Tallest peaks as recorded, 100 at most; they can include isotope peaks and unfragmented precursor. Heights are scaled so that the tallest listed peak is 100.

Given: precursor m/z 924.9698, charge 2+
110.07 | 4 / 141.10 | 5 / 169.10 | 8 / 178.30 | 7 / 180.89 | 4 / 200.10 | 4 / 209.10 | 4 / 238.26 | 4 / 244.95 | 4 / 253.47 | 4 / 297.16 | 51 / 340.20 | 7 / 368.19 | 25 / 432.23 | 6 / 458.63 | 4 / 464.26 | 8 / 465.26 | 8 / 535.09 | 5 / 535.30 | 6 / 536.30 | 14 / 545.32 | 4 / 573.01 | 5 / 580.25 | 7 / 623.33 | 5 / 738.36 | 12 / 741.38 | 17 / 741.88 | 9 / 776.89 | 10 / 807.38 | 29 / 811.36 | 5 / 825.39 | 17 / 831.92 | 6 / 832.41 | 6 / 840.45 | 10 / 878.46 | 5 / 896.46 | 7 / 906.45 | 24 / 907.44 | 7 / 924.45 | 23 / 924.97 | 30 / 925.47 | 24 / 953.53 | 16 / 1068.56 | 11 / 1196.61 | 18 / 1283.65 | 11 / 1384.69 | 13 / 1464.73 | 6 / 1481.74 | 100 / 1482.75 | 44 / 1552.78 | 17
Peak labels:
| m/z | ion |
|---|---|
| 1481.74 | y14 |
| 297.16 | b3 |
| 1482.75 | y14 isotope |
| 924.97 | prec(2+) |
| 368.19 | b4 |
| 925.47 | prec(2+) isotope |
| 1196.61 | y11 |
| 741.38 | y14(2+) |
| 1552.78 | y15 |
| 953.53 | y8 |
| 1384.69 | y13 |
| 1068.56 | y9 |
| 1283.65 | y12 |
| 776.89 | y15(2+) |
| 840.45 | y7 |
| 741.88 | y14(2+) isotope |
| 169.10 | b2 |
| 340.20 | a4 |
| 832.41 | y16-17(2+) |
| 432.23 | y3 |
| 1464.73 | y14-17 |
| 831.92 | y16-18(2+) |
| 141.10 | a2 |
| 545.32 | y4 |
| 200.10 | int. AQ |
| 209.10 | int. AH |
| 110.07 | imm(H) |
Top candidate: PAQAPTSGADLSAHLWAR - 99%
Modified residues: none
Chemical formula: C81H125N25O25
Explained intensity: 69%
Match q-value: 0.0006
Protein: Isoform 2 of 5'-nucleotidase domain-containing protein 2 (NT5DC2, Q9H857-2)
Position in protein: 51-68
Protein's organism: Homo sapiens
Neutral mass: 1847.925 Da
Cleavage: one end was not made by the enzyme
Order taken from the database: P1-A2, G8-A9, S12-H14, W16-R18

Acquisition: Organism(s): Homo sapiens. Experimental condition: strain: HEK293T; material: cells; treatment: bait: NME4. Enzymatic digestion was performed using trypsin. Instrument: Q Exactive HF, HCD.